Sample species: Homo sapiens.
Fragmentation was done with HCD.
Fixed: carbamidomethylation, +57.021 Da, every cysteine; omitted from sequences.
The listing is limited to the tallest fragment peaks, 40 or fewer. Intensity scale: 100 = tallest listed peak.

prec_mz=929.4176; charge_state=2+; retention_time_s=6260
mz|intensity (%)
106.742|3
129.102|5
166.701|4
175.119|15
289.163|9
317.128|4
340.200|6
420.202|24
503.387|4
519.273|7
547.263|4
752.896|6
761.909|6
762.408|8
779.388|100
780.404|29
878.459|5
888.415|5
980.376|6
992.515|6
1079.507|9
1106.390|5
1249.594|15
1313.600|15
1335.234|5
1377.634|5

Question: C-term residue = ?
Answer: R = arginine.

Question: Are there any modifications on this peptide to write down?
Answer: Yes. On the peptide: oxidation on M8.

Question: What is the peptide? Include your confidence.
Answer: VAGGMESM[Oxidation]SNVPYVMNR
Match confidence: almost certain

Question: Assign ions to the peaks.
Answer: 175.119 -> y1, 289.163 -> y2, 317.128 -> int. AGGM, 420.202 -> y3, 519.273 -> y4, 779.388 -> y6, 878.459 -> y7, 980.376 -> b10, 1249.594 -> y11-CH4SO, 1313.600 -> y11

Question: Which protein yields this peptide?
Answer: Acetyl-CoA acetyltransferase, mitochondrial (ACAT1, P24752), residues 149 to 165.

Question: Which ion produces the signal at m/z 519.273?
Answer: m/z 519.273 is labelled y4, which refers to the last 4 residues (VMNR), charge 1+.

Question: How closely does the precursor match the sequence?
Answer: The m/z should be 929.4182 in theory, so the error is -0.7 ppm.